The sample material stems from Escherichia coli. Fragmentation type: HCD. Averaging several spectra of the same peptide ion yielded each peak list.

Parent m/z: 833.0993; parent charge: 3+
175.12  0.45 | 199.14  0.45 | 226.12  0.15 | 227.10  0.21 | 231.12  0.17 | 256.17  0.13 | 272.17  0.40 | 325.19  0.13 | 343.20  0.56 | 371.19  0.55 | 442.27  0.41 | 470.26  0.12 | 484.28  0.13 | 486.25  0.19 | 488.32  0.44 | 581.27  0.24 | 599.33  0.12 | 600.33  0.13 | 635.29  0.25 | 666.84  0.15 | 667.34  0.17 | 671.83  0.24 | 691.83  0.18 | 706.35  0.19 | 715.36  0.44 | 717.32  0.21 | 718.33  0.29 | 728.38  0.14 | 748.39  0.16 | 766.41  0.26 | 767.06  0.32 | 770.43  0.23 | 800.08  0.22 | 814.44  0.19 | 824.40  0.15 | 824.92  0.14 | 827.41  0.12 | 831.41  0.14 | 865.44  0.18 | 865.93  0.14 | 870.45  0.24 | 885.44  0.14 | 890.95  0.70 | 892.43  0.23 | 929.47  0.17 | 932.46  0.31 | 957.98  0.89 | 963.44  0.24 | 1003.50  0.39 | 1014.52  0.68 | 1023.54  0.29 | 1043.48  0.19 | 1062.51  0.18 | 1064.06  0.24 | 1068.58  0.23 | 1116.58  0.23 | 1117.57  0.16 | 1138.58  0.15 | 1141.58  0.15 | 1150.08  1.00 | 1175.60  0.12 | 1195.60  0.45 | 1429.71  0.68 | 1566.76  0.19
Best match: VVGDVIGKYHPHGDSAVYDTIVR - secure, 99%
PTMs: none
Monoisotopic mass: 2496.2761 Da
Intensity explained: 59%
From protein: DNA gyrase subunit A (gyrA, P0AES4)
Position in protein: 69-91
Species: Escherichia coli
Annotated peaks: y21²⁺ at 1150.08 | y17²⁺ at 957.98 | y18²⁺ at 1014.52 | y13 at 1429.71 | a4 at 343.20 | b4 at 371.19 | y11 at 1195.60 | y1 at 175.12 | b2 at 199.14 | y4 at 488.32 | y13²⁺ at 715.36 | a5 at 442.27 | y21³⁺ at 767.06 | y9 at 1023.54 | y6 at 766.41 | y19²⁺ at 1064.06 | b10 at 1068.58 | y22³⁺ at 800.08 | y14 at 1566.76 | y13-H2O²⁺ at 706.35 | internal GKYH at 486.25 | y12²⁺+i at 667.34 | y16²⁺ at 929.47 | y6-H2O at 748.39 | y12²⁺ at 666.84 | y10 at 1138.58 | y21-NH3²⁺ at 1141.58 | b3 at 256.17 | precursor-NH3³⁺ at 827.41 | b5 at 470.26